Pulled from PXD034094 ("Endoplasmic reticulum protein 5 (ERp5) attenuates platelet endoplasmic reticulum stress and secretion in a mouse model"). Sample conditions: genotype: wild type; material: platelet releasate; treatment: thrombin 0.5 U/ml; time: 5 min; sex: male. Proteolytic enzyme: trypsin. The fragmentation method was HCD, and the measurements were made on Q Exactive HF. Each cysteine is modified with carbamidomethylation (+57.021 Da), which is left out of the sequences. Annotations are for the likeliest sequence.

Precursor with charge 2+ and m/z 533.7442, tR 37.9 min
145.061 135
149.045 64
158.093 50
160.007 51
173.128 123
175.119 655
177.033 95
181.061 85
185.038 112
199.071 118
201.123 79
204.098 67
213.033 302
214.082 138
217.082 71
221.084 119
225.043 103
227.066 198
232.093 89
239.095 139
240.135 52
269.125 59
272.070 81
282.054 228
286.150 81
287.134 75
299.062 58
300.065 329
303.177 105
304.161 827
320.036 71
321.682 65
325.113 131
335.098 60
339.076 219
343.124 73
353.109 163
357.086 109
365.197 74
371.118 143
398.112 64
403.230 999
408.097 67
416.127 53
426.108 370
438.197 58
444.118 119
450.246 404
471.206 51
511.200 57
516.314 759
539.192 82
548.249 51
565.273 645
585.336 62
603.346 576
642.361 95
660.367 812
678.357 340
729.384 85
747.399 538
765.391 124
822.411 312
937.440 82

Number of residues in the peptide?
Number of residues: 9.

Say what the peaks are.
175.119 y(1) | 565.273 y(4) | 450.246 y(3) | 678.357 y(5) | 822.411 y(7) | 227.066 b(2)-H2O | 371.118 b(4)-H2O | 765.391 y(6) | 303.177 y(2) | 937.440 y(8) | 286.150 y(2)-NH3 | 217.082 a(2) | 548.249 y(4)-NH3 | 158.093 y(1)-NH3

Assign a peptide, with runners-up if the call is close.
EDGSLDFQR [99%]

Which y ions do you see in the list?
y1, y2, y3, y4, y5, y6, y7 and y8.

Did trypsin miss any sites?
None present.

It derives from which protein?
Angiopoietin-1 (Angpt1, O08538), residues 331 to 339 (not unique: other genes encoding it, 1).

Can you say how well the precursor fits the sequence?
Theoretical m/z = 533.7436, thus error = +1.1 ppm.